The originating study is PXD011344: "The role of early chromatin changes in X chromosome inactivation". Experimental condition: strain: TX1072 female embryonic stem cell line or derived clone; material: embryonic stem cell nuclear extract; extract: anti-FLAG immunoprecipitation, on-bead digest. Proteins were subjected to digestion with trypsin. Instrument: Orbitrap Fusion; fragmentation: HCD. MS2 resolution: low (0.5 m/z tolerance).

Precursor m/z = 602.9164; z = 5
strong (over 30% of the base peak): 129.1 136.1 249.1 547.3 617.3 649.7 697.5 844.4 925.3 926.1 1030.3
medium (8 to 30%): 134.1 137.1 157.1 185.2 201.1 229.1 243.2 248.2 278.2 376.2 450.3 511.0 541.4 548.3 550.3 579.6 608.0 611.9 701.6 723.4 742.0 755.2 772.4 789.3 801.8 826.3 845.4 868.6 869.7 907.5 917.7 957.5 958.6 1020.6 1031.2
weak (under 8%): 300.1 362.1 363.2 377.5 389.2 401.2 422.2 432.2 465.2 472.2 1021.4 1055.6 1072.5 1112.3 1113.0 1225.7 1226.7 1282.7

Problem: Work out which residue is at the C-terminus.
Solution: K, lysine.

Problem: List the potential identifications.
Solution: AEEAHKIFEGLGPKVELPLYNQPSDTK
Estimated confidence: firm, 99%

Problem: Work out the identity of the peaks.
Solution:
- 129.1: y1-H2O
- 136.1: Y immonium
- 201.1: b2
- 248.2: y2
- 363.2: y3
- 401.2: b4
- 432.2: y4-H2O
- 450.3: y4
- 547.3: y5
- 548.3: y5 iso1
- 579.6: b16+++
- 617.3: b17+++
- 649.7: b18+++
- 772.4: y7-NH3
- 789.3: y7
- 868.6: b16++
- 925.3: b17++
- 1030.3: b19++
- 1055.6: b9
- 1225.7: b11
- 1226.7: b11 iso1
- 1282.7: b12

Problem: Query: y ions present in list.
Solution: y2, y3, y4, y5 and y7.

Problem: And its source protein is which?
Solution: Nuclear receptor corepressor 1 (Ncor1, Q60974), residues 247 to 273.

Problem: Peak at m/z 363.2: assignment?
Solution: The signal at m/z 363.2 corresponds to y3, namely the last 3 residues (DTK), charge 1+.